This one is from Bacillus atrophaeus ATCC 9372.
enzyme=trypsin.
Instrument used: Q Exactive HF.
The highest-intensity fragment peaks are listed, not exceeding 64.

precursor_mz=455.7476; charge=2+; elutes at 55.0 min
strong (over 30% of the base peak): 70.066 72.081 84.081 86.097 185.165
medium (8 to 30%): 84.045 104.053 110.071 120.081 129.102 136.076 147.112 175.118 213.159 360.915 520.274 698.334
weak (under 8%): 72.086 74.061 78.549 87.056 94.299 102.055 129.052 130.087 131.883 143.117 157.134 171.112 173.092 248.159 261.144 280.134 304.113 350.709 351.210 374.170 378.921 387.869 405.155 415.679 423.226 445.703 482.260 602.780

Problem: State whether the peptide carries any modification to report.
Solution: No, none to report.

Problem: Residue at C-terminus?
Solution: Residue: lysine (K).

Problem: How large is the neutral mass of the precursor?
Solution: Using (m/z − 1.00728) × 2, the mass is 909.481 Da.

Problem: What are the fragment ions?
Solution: 147.112 is y1 +K | 248.159 is y2 +T | 482.260 is y4 +SF | 698.334 is y6 +TD | 213.159 is b2 +VL | 129.102 is y1-H2O | 130.087 is y1-NH3 | 185.165 is a2 | 304.113 is int. TDS | 72.081 is imm. V | 74.061 is imm. T | 84.081 is imm. K-NH3 | 86.097 is imm. L/I | 120.081 is imm. F

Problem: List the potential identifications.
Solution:
1. VLTDSFTK (0.95)